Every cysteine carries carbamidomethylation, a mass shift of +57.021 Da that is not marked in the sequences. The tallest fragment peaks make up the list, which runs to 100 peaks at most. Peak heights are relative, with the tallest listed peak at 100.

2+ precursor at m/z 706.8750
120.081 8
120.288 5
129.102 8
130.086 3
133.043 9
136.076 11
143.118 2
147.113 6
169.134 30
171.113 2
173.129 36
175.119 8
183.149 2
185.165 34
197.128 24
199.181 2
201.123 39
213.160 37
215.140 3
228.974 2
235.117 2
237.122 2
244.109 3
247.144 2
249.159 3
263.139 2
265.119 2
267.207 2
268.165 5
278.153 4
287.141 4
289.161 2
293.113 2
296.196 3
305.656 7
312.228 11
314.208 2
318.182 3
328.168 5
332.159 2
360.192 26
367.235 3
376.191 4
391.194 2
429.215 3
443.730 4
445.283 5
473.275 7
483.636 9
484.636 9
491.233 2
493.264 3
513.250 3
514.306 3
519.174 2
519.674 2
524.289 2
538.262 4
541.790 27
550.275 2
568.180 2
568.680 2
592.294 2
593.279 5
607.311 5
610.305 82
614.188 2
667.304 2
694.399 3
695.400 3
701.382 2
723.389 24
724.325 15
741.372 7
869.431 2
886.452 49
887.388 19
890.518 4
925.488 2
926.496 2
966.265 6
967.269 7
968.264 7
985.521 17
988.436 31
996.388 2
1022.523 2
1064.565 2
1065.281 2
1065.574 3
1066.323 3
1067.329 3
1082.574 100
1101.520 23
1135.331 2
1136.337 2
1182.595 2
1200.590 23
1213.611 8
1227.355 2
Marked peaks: 175.12 -> y1, 391.19 -> y3, 538.26 -> y4, 667.30 -> y5, 724.33 -> y6, 887.39 -> y7, 988.44 -> y8, 1101.52 -> y9, 1200.59 -> y10, 213.16 -> b2, 312.23 -> b3, 185.17 -> a2, 296.20 -> internal VLT-H2O, 314.21 -> internal VLT, 120.08 -> immonium F, 136.08 -> immonium Y
Proposed sequence: VIVLTYGEFSER
Certainty: 0.99
Calculated monoisotopic mass: 1411.7347 Da; Error: +0.5 ppm; Share of listed intensity explained: 25%; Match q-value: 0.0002

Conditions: The sample: organism: Metallosphaera javensis and Candidatus Micrarchaeota ARM-1; material: whole cells; treatment: co-culture with symbiont ARM-1. Cleavage enzyme: trypsin. Data were collected with HCD fragmentation on Orbitrap Exploris 480.